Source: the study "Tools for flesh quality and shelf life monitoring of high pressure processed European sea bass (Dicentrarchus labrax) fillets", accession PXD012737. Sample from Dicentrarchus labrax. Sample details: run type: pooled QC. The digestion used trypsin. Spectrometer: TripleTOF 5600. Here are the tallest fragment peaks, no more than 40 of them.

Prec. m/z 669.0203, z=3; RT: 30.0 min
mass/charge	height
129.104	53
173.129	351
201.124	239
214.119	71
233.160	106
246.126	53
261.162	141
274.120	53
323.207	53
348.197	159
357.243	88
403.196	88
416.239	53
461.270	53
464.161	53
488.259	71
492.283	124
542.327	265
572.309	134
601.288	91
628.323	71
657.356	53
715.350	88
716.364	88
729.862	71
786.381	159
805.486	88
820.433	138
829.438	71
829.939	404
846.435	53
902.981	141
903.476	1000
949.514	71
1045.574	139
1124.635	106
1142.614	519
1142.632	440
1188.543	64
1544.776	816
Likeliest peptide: SIFLSWEPPKYDGGAPIK, 99%
PTMs: none | Chemical formula: C96H141N21O26 | Monoisotopic mass: 2004.0357 Da | Mass error: +1.7 ppm | Intensity explained: 51% | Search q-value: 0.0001 | Observed mass: 2004.039 Da | Stretches of unproven order: S1-I2, S5-E7, P9-K10, G13-A15, P16-K18
Ion assignments:
357.24	y3
542.33	y6
657.36	y7
820.43	y8
1045.57	y10
1142.61	y11
1544.78	y14
829.44	y15++
902.98	y16++
201.12	b2
348.20	b3
461.27	b4
129.10	y1-H2O
716.36	b6-H2O
173.13	a2
246.13	internal SW-CO
261.16	internal IF
274.12	internal SW
323.21	internal PPK